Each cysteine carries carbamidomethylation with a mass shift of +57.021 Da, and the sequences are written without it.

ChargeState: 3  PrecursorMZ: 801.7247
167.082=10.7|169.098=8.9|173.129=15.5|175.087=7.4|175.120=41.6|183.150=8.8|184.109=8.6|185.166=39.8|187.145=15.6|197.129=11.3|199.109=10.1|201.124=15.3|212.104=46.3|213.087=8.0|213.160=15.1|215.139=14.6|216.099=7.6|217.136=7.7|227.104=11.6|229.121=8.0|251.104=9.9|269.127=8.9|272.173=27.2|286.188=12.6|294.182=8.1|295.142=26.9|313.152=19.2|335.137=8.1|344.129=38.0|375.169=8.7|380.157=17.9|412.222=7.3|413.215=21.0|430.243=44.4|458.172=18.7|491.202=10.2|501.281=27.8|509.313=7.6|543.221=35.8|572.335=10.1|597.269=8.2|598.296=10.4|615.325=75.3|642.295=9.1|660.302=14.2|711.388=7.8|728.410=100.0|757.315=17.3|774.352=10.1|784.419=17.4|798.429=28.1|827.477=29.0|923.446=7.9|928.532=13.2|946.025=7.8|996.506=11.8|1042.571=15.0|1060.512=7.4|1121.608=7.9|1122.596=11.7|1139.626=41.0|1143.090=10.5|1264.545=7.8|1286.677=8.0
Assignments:
175.120 y1+
430.243 y4+
501.281 y5+
615.325 y6+
728.410 y7+
827.477 y8+
928.532 y9+
1042.571 y10+
1139.626 y11+
1060.512 y19++
660.302 b6+
774.352 b7+
1264.545 b11+
413.215 y4-NH3+
598.296 y6-NH3+
711.388 y7-NH3+
1121.608 y11-H2O+
1122.596 y11-NH3+
380.157 b4-H2O+
543.221 b5-H2O+
642.295 b6-H2O+
757.315 b7-NH3+
169.098 AP internal
173.129 TV-CO internal
184.109 PN-CO internal
185.166 VI-CO internal
201.124 TV internal
212.104 PN internal
213.160 VI internal
216.099 NT internal
269.127 GPN internal
295.142 PNT-H2O internal
313.152 PNT internal
344.129 PMD internal
375.169 PNY internal
412.222 PNTV internal
458.172 NPMD internal
491.202 PMDF internal
Hits:
#1 EGPNYVNPMDFPNTVINAPASR, probability 90%
#2 EGPNYVNPMDFPNTVLNAPASR, probability 10%
Leucine and isoleucine cannot be told apart here.
Mods: none
Molecular formula: C105H159N29O34S
Explained intensity: 74%
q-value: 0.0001

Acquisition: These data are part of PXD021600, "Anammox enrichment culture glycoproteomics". Organisms in this study: Candidatus Kuenenia stuttgartensis and Candidatus Brocadia sapporoensis. Conditions of this sample: material: enrichment culture biomass. Digestion was done with trypsin. Measured on Q Exactive (HCD).